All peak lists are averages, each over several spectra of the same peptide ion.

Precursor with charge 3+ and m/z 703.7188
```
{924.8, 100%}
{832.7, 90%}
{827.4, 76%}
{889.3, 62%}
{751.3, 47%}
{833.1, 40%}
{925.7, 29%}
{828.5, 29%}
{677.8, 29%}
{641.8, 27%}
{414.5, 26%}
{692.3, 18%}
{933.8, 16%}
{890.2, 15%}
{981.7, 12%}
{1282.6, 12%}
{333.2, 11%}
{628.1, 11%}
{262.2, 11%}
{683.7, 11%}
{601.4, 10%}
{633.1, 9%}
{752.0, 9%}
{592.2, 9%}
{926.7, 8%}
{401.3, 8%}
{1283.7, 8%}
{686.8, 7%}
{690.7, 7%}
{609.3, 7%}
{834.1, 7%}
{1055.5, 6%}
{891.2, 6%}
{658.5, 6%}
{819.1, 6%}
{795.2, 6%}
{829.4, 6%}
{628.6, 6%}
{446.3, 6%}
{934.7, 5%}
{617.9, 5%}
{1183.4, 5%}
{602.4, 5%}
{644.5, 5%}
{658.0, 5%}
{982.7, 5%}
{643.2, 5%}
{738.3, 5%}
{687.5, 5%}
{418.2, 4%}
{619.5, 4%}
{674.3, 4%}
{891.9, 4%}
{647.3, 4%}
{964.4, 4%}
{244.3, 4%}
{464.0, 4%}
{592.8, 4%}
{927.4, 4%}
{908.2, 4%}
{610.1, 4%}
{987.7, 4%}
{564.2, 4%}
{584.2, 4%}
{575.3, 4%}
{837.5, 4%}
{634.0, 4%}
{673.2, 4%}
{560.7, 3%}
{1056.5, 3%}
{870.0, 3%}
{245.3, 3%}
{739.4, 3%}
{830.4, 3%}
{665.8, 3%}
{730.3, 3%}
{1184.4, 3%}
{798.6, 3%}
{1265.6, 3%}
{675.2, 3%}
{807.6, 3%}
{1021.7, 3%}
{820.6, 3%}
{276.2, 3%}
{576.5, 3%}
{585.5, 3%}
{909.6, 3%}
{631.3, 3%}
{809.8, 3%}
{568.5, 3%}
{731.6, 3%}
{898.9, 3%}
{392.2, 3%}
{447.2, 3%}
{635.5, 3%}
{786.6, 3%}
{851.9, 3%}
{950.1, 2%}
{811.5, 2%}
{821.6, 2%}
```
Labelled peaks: b2 262.2 | b3 333.2 | y7++ 414.5 | b4 446.3 | b10++ or b5-NH3 592.2 | y5 or y10++ 601.4 | b5 609.3 | b11-H2O++ 633.1 | b11++ 641.8 | y11++ 658.0 | y6 730.3 | y13++ 751.3 | y7 827.4 | y7 iso1 828.5 | y14++ 832.7 | y15++ 889.3 | y16++ 924.8 | b16++ 933.8 | y17++ 981.7 | b9 1055.5 | b9 iso1 1056.5 | b11 1282.6 | b11 iso1 1283.7
Peptide candidates: {"FNALYGEIFKVPEPFIPK": 0.99}
PTMs: none
Matched intensity: 57%
Cleavages seen: 10 of 17
Source protein: Tryptophan--tRNA ligase (trpS, P00954)
Residues the ladder does not order: G6-E7, I8-F9, K10-V11, E13-I16, P17-K18

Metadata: Derived from Escherichia coli. How were the ions fragmented? By CID. Low-resolution MS/MS; allow 0.5 m/z on fragment masses.